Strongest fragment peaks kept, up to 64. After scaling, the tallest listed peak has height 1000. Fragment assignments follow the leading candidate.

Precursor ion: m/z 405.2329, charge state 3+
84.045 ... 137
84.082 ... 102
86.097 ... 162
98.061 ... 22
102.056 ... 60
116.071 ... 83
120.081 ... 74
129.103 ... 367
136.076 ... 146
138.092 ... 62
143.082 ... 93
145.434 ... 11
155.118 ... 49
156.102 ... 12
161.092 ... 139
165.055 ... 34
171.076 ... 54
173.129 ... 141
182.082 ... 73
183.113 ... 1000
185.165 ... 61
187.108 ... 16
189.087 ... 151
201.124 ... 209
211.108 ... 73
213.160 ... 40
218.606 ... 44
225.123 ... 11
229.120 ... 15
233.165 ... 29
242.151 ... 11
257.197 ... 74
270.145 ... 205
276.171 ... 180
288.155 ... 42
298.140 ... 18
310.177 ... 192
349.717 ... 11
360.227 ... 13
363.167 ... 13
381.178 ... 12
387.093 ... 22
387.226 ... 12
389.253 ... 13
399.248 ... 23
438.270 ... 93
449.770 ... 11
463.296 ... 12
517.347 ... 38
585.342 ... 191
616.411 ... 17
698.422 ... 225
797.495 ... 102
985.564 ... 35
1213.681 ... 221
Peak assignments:
182.082 → y1 +Y
310.177 → y2 +K
438.270 → y3 +K
585.342 → y4 +F
698.422 → y5 +I
349.717 → y5^2
797.495 → y6 +V
399.248 → y6^2
449.770 → y7^2 +T
985.564 → y8 +S
229.120 → b2 +EV
211.108 → b2-18
298.140 → b3-18
102.056 → a1
201.124 → a2
288.155 → a3
1213.681 → precursor
360.227 → int(VIF)
387.226 → int(VSTV)
389.253 → int(IFK)
517.347 → int(IFKK)
84.045 → Imm-E-18
84.082 → Imm-K-17
86.097 → Imm-L/I
120.081 → Imm-F
136.076 → Imm-Y
Matches:
#1 EVSTVIFKKY	99%
PTMs: none; Formula: C58H92N12O16; Theoretical neutral mass: 1212.6754 Da; Intensity explained: 44%; Bonds covered: 8 of 9; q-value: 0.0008; From protein: Retinoblastoma-like protein 1 (RBL1, P28749); Protein positions: 130-139; Neutral mass: 1212.677 Da; Residues the ladder does not order: E1-V2

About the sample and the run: The sample originates from Homo sapiens. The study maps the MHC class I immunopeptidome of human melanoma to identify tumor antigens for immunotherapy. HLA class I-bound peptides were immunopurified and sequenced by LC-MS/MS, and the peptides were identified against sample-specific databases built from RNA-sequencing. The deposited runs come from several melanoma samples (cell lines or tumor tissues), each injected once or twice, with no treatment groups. Conditions of this sample: extract: MHC class I immunoprecipitated peptides. No protease digestion was performed before the peptides were measured. The instrument was orbitrap.